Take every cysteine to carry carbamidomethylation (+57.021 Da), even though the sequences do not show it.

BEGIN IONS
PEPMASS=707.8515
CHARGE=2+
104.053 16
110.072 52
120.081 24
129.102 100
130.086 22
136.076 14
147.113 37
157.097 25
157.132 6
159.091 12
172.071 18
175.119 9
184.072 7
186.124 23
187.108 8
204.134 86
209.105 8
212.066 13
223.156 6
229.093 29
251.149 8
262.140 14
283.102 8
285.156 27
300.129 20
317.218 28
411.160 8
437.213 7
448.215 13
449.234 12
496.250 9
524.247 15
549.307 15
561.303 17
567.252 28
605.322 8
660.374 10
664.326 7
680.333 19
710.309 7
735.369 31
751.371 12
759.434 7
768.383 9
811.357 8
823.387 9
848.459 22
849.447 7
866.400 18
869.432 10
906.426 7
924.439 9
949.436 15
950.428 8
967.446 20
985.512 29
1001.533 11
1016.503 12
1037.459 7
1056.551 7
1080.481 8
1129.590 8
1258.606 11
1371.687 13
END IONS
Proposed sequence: (carb)-ISDAHLADTMIGK [0.90]
Chemical formula: C59H99N17O21S | Monoisotopic mass: 1413.6922 Da | Backbone bonds with an ion: 11 of 12 | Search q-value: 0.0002 | From protein: Spindlin-1 (SPIN1, Q9Y657) | Precursor neutral mass: 1413.688 Da
Assignments:
| m/z | ion |
|---|---|
| 104.053 | immonium M |
| 110.072 | immonium H |
| 129.102 | a1 |
| 130.086 | y1-NH3 |
| 147.113 | y1 |
| 157.097 | b1 |
| 186.124 | y2-H2O |
| 187.108 | y2-NH3 |
| 204.134 | y2 |
| 209.105 | internal AH |
| 223.156 | internal HL-CO |
| 251.149 | internal HL |
| 317.218 | y3 |
| 411.160 | internal SDAH |
| 437.213 | internal DAHL |
| 549.307 | y5 |
| 567.252 | b5 |
| 664.326 | y6 |
| 680.333 | b6 |
| 735.369 | y7 |
| 751.371 | b7 |
| 848.459 | y8 |
| 866.400 | b8 |
| 949.436 | b9-H2O |
| 967.446 | b9 |
| 985.512 | y9 |
| 1056.551 | y10 |
| 1080.481 | b10-H2O |
| 1258.606 | y12 |

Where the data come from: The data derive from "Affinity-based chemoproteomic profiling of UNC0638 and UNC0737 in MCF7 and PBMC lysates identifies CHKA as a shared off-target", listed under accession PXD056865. The material is from Homo sapiens. Experimental condition: strain: MCF7; material: whole cell lysate; extract: affinity pull-down on immobilised UNC0965 (biotinylated UNC0638). Protein cleavage by trypsin. The instrument was Q Exactive. Where isotope peaks gave a fragment's charge, it was converted to its singly charged m/z.